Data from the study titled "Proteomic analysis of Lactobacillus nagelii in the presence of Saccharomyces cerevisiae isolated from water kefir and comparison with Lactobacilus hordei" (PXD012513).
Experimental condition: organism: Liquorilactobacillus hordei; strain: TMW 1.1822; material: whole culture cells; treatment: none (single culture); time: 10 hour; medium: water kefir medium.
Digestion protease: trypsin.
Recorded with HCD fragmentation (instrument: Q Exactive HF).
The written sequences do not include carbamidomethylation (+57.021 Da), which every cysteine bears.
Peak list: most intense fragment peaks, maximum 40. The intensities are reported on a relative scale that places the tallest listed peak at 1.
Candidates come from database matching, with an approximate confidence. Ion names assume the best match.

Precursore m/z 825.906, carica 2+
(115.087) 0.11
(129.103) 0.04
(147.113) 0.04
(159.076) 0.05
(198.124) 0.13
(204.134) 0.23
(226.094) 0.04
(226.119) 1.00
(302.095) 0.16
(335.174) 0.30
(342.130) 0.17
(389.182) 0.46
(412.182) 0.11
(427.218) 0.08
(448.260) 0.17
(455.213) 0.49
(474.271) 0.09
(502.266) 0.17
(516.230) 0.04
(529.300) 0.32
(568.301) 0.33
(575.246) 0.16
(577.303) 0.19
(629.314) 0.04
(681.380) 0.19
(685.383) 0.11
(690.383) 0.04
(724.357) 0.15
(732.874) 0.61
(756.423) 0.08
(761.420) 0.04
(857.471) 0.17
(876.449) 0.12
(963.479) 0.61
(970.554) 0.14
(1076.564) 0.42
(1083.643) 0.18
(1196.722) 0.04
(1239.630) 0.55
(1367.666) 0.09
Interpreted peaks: [(147.113, "y1"), (204.134, "y2"), (335.174, "y3"), (448.260, "y4"), (577.303, "y5"), (690.383, "y6"), (761.420, "y7"), (876.449, "y8"), (963.479, "y9"), (1076.564, "y10"), (1239.630, "y11"), (732.874, "y13++"), (412.182, "b4"), (575.246, "b5"), (129.103, "y1-H2O"), (724.357, "y13-NH3++"), (159.076, "a2"), (198.124, "internal-PQ-CO"), (226.119, "internal-PQ"), (389.182, "internal-PQY"), (502.266, "internal-PQYI")]
First choice: DAPQYISDAIEIMGK
Match confidence: confident
Next best: -
Chemical formula: C72H115N17O25S
Calculated monoisotopic mass: 1649.7971 Da
Bonds covered: 12 of 14
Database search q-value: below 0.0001
Source protein: Oligopeptidase F (BSQ49_00910, A0A3S6QM91)
Residues whose order the peaks leave open: D1-A2, P3-Q4